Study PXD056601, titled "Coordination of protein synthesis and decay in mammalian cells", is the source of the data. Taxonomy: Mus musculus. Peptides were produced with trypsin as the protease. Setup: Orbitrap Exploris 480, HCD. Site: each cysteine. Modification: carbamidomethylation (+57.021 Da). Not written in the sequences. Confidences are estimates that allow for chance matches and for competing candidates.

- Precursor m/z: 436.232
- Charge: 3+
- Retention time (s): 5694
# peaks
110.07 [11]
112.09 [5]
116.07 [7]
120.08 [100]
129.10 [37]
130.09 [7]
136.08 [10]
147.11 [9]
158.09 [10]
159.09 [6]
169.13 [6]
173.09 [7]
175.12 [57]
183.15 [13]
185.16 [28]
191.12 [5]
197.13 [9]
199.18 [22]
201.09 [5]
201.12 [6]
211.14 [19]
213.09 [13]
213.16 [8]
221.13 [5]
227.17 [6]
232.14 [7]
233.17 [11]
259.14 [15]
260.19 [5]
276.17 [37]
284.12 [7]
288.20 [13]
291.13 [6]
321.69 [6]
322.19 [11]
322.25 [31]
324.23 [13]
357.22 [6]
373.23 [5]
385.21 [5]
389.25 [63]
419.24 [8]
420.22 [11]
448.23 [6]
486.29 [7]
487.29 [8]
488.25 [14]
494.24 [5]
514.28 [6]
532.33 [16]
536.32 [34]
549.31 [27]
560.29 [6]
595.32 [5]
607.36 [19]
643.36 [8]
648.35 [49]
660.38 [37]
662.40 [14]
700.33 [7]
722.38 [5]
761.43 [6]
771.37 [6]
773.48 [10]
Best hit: MKIDPDAFITR
Est. probability: 98%
Could also be: none
Mods: none
Backbone bonds with an ion: 8 of 10
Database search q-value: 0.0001
Matched peaks:
120.08  immonium F
389.25  y3
175.12  y1
276.17  y2
536.32  y4
607.36  y5
259.14  y2-17
488.25  b4
158.09  y1-17
284.12  int PDA
700.33  b6
771.37  b7
357.22  int KID
722.38  y6
373.23  b3
112.09  immonium R-17